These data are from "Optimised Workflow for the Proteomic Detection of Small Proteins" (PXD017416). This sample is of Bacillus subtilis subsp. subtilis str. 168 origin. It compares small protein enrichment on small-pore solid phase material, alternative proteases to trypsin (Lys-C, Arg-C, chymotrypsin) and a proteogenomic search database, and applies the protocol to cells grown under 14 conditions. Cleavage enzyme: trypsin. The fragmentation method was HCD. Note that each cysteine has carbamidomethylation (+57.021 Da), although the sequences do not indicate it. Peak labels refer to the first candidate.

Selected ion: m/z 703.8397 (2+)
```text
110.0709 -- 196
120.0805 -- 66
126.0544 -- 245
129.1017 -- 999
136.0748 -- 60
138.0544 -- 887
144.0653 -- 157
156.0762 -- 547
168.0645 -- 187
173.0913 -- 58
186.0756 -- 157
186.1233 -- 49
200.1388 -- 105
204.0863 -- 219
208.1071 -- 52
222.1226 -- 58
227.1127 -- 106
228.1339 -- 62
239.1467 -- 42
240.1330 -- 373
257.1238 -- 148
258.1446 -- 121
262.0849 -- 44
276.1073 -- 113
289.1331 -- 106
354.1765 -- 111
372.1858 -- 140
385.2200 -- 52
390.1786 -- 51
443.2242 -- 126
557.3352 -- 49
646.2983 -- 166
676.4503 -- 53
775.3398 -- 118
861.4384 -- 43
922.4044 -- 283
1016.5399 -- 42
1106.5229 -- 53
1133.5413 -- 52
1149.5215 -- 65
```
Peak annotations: y1 +H at 156.0762, y2 +T at 257.1238, y3 +K at 385.2200, y5 +TC at 646.2983, y6 +E at 775.3398, y7 +F at 922.4044, y9 +NL at 1149.5215, b2 +EK at 258.1446, b3 +N at 372.1858, b2-H2O at 240.1330, b3-H2O at 354.1765, b9-NH3 at 1133.5413, int. TCK at 390.1786, imm H at 110.0709, imm F at 120.0805
Likeliest peptide: EKNLFETCKTH - 99%
Modifications: only the fixed ones; Formula: C60H95N17O20S; Monoisotopic mass: 1405.6660 Da; Error: -0.8 ppm; Bond coverage: 8 of 10; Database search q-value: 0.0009; From protein: Succinate--CoA ligase [ADP-forming] subunit alpha (sucD, P80865); Organism: Bacillus subtilis; Observed mass: 1405.665 Da; Order not shown by the fragments: E1-K2, T7-C8